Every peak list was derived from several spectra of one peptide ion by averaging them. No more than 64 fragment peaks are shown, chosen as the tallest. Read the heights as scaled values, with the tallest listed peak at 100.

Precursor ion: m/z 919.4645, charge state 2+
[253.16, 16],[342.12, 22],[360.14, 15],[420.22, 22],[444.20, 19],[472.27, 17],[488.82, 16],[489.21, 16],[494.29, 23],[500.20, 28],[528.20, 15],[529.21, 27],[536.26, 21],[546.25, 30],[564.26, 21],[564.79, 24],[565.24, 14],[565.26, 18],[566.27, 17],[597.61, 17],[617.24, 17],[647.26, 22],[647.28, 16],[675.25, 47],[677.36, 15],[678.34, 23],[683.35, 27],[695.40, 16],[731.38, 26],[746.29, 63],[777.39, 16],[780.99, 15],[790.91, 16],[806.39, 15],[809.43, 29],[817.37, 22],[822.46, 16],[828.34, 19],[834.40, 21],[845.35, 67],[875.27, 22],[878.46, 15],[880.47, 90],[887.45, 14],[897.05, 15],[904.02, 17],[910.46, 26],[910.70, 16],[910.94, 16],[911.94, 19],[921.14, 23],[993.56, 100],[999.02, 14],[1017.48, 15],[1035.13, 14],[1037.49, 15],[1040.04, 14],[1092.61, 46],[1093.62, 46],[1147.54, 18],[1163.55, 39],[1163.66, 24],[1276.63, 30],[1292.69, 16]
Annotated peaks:
342.12  b3-H2O
360.14  b3
494.29  y4
528.20  b4-H2O
647.26  a5
675.25  b5
731.38  y13-NH3^2
746.29  b6
809.43  y7
817.37  a7
845.35  b7
880.47  y8
910.46  p-H2O^2
910.94  p-NH3^2
993.56  y9
1092.61  y10
1093.62  y10 iso1
1163.66  y11
1292.69  y12
Top candidate: EETWEAVIADSLLYAK
Confidence: secure
Modifications: none
Theoretical neutral mass: 1836.9145 Da
Matched intensity: 46%

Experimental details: The biological material was derived from Zea mays. Which fragmentation method? CID.